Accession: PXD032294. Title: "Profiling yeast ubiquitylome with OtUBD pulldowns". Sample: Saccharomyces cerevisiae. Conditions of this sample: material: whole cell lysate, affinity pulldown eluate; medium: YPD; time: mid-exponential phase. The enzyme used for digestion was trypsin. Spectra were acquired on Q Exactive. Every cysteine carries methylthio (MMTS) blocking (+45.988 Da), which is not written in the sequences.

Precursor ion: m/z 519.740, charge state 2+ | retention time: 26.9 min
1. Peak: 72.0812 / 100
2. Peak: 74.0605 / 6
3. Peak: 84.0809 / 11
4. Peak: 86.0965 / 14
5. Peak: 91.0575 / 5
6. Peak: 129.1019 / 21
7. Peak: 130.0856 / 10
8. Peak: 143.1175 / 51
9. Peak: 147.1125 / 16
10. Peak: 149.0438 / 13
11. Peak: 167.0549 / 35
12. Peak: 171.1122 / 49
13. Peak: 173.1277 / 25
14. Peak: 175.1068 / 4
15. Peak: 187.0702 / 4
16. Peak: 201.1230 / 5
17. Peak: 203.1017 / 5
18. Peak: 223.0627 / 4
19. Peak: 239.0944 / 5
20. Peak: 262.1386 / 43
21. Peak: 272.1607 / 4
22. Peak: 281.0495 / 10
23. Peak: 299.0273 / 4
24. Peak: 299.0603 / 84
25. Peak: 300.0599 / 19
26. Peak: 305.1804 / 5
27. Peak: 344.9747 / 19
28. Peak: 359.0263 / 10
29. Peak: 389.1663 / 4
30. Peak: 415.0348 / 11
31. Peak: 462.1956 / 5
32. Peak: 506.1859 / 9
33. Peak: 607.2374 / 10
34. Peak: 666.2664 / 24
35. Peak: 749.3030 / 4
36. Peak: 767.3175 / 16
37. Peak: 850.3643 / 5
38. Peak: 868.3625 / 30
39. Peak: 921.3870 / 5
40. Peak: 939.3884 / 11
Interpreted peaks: 147.1125 -> y1, 262.1386 -> y2, 666.2664 -> y5, 767.3175 -> y6, 868.3625 -> y7, 939.3884 -> y8, 171.1122 -> b2, 272.1607 -> b3, 129.1019 -> y1-H2O, 130.0856 -> y1-NH3, 462.1956 -> y3-H2O, 749.3030 -> y6-H2O, 850.3643 -> y7-H2O, 921.3870 -> y8-H2O, 143.1175 -> a2, 175.1068 -> internal TT-CO, 187.0702 -> internal GE, 203.1017 -> internal TT, 389.1663 -> internal TTGE, 506.1859 -> internal TGEW(diox), 72.0812 -> imm V, 74.0605 -> imm T, 84.0809 -> imm K-NH3
Leading candidate: VATTGEW(diox)DK (confidence 0.90)
Modified residues: dioxidation on W7
Molecular formula: C44H67N11O18
Explained intensity: 61%
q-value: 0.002